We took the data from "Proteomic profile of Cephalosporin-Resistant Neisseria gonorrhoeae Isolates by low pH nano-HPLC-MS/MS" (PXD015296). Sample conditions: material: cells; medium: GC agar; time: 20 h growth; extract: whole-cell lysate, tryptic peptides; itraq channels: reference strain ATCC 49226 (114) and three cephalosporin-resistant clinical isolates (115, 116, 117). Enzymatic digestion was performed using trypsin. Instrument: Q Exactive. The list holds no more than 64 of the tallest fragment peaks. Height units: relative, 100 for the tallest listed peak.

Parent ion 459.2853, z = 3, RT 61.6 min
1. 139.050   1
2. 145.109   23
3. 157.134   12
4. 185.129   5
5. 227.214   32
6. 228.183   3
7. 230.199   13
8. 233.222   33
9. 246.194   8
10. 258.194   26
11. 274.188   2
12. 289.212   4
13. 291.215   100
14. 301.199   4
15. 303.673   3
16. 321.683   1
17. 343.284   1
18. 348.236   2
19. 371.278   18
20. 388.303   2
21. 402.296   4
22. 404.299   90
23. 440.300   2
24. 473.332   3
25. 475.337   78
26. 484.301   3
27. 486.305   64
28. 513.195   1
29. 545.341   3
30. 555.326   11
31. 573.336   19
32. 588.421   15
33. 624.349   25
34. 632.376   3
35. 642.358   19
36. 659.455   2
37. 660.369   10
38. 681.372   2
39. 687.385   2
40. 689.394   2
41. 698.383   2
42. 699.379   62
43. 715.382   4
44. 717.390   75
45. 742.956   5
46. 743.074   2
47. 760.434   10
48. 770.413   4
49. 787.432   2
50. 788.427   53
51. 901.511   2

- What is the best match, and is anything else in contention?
  1. (itraq4)-IIDSSGALALK(itraq4), almost certain

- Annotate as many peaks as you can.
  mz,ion
291.215,y1+
404.299,y2+
475.337,y3+
588.421,y4+
659.455,y5+
258.194,b1+
371.278,b2+
486.305,b3+
573.336,b4+
660.369,b5+
717.390,b6+
788.427,b7+
901.511,b8+
274.188,y1-NH3+
555.326,b4-H2O+
642.358,b5-H2O+
699.379,b6-H2O+
770.413,b7-H2O+
230.199,a1+
343.284,a2+
545.341,a4+
632.376,a5+
689.394,a6+
760.434,a7+
157.134,internal AL-CO
185.129,internal AL
145.109,cleaved tag

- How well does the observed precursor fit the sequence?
  Calc. m/z 459.2848, error +1.1 ppm.

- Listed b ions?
  b1, b2, b3, b4, b5, b6, b7 and b8.

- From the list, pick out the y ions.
  y1, y2, y3, y4 and y5.